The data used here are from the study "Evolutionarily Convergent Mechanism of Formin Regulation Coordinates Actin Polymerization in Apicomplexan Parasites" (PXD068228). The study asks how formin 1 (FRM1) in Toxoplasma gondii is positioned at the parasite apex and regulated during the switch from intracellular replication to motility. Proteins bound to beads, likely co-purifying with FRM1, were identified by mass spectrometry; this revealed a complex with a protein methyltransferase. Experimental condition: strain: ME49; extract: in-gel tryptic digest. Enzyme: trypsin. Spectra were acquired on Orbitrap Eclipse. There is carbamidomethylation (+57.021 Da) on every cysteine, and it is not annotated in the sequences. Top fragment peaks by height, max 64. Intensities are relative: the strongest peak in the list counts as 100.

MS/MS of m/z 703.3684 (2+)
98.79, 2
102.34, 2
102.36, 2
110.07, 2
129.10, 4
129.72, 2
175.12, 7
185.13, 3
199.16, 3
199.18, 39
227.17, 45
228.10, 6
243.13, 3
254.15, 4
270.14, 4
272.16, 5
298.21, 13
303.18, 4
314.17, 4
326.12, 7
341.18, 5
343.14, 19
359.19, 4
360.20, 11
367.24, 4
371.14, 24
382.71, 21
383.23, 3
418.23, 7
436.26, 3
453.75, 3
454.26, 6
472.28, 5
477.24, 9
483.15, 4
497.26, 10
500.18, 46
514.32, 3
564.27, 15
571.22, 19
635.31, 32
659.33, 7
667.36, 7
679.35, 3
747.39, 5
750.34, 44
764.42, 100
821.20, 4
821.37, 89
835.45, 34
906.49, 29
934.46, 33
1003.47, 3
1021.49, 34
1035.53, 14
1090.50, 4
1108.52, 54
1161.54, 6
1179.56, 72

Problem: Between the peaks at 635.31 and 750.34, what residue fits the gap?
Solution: With a residue mass of 115.03, aspartate (D) matches the gap of 115.03.

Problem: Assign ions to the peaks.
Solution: 175.12 (y1 +R); 303.18 (y2 +Q); 477.24 (y4 +SS); 564.27 (y5 +S); 635.31 (y6 +A); 750.34 (y7 +D); 821.37 (y8 +A); 934.46 (y9 +L); 1021.49 (y10 +S); 1108.52 (y11 +S); 1179.56 (y12 +A); 227.17 (b2 +LL); 298.21 (b3 +A); 472.28 (b5 +SS); 1003.47 (y10-H2O); 1090.50 (y11-H2O); 1161.54 (y12-H2O); 367.24 (b4-H2O); 454.26 (b5-H2O); 199.18 (a2); 185.13 (LA internal); 254.15 (LAS-H2O internal); 272.16 (LAS internal); 359.19 (LASS internal)

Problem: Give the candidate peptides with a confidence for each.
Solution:
  LLASSLADASSSQR (secure)

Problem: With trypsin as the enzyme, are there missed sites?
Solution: No site was missed.

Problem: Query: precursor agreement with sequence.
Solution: Error +1.0 ppm vs. calculated m/z 703.3677.

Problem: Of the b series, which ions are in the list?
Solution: b2, b3 and b5.

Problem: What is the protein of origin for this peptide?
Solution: SWI2/SNF2 Brahma-like putative (TGME49_320300, A0A125YUI6), residues 327 to 340.